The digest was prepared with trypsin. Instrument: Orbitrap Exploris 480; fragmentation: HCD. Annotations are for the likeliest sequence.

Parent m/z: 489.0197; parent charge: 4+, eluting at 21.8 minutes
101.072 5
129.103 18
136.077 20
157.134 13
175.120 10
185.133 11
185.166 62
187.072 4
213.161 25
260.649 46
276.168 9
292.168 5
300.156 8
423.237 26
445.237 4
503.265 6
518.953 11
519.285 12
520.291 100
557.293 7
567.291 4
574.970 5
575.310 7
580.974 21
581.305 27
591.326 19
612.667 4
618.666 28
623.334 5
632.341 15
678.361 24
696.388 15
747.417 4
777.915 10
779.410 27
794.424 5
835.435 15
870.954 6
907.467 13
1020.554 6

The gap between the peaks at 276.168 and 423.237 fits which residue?
A difference of 147.069 is observed; it matches phenylalanine (F), residue mass 147.068.

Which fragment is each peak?
175.120,y1 +R
276.168,y2 +T
423.237,y3 +F
520.291,y4 +P
260.649,y4^2+
591.326,y5 +A
678.361,y6 +S
779.410,y7 +T
907.467,y8 +Q
1020.554,y9 +I
632.341,y11^2+ +DK
696.388,y12^2+ +K
777.915,y13^2+ +Y
518.953,y13^3+
835.435,y14^2+ +D
557.293,y14^3+
870.954,y15^2+ +A
580.974,y15^3+
618.666,y16^3+ +L
213.161,b2 +VL
503.265,y4-NH3
623.334,y11-H2O^2+
185.166,a2
187.072,internal AD
292.168,internal YK
300.156,internal LAD
101.072,imm(Q)
136.077,imm(Y)
519.285,y13^3+ M+1
581.305,y15^3+ M+1

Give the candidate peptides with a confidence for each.
1) VLADYKDKIQTSAPFTR | 0.99

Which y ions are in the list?
y1, y2, y3, y4, y5, y6, y7, y8, y9, y11, y12, y13, y14, y15 and y16.

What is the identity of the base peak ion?
The ion observed at m/z 520.291 is y4. It represents the last 4 residues (PFTR), charge 1+.